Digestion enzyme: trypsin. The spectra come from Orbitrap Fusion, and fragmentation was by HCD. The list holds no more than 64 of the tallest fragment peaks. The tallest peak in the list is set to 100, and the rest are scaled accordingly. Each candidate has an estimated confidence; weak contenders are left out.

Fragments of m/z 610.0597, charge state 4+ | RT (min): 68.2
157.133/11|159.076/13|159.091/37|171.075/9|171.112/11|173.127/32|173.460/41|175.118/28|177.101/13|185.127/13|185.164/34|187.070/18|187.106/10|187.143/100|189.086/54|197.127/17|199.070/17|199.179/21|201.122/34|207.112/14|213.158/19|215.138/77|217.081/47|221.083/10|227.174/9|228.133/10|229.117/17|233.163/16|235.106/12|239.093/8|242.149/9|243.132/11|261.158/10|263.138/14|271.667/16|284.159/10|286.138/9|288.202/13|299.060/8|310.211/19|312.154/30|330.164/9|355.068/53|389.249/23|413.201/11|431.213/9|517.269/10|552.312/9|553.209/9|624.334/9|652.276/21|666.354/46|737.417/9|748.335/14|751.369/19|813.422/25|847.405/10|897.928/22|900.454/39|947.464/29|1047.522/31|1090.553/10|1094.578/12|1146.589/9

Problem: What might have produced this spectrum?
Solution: DTLTIVTADHSHVFSFGGYTLR
Reliability: very high

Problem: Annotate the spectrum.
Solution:
189.086 a2
217.081 b2
666.354 y6
900.454 y8
1047.522 y9
312.154 b3-H2O
947.464 y17^2
175.118 y1
813.422 y7
389.249 y3
897.928 y16^2
199.070 b2-H2O
288.202 y2
413.201 b4-H2O
847.405 y15^2
552.312 y4
330.164 b3
1146.589 y10
431.213 b4